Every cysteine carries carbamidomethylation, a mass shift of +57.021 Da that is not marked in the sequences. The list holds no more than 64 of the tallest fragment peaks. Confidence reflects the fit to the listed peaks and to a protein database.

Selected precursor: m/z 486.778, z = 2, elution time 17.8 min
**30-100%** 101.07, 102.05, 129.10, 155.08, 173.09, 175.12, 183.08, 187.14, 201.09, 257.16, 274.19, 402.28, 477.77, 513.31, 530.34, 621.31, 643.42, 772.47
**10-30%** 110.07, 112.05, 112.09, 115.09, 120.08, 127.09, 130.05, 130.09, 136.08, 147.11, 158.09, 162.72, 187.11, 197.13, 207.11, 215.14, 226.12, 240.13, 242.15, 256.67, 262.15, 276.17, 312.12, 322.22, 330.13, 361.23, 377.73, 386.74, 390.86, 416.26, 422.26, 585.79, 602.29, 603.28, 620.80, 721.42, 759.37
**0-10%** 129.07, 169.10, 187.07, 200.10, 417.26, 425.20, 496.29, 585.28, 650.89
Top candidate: EAELQKVR
Conf.: 99%
Lower-ranked matches: -
Modifications: none | Chemical formula: C41H73N13O14 | Theoretical neutral mass: 971.5400 Da | Share of listed intensity explained: 55% | Bond coverage: 7 of 7 | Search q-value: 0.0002 | Protein: Eukaryotic translation initiation factor 3 subunit A (EIF3A, Q14152) | Location: 598-605 | Organism: Homo sapiens | Stretches of unproven order: none
Matched peaks: 101.07 is imm. Q | 102.05 is a1 | 112.09 is imm. R-NH3 | 158.09 is y1-NH3 | 173.09 is a2 | 175.12 is y1 | 183.08 is b2-H2O | 201.09 is b2 | 242.15 is int(LQ) | 257.16 is y2-NH3 | 274.19 is y2 | 312.12 is b3-H2O | 322.22 is y5 2+ | 330.13 is b3 | 377.73 is y6-H2O 2+ | 386.74 is y6 2+ | 402.28 is y3 | 422.26 is y7 2+ | 425.20 is b4-H2O | 477.77 is precursor-H2O 2+ | 513.31 is y4-NH3 | 530.34 is y4 | 643.42 is y5 | 772.47 is y6

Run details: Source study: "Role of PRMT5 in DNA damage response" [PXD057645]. Species of origin: Homo sapiens. Conditions of this sample: treatment: untreated. Digestion of the proteins employed trypsin. Instrument = Orbitrap Exploris 240; fragmentation = HCD.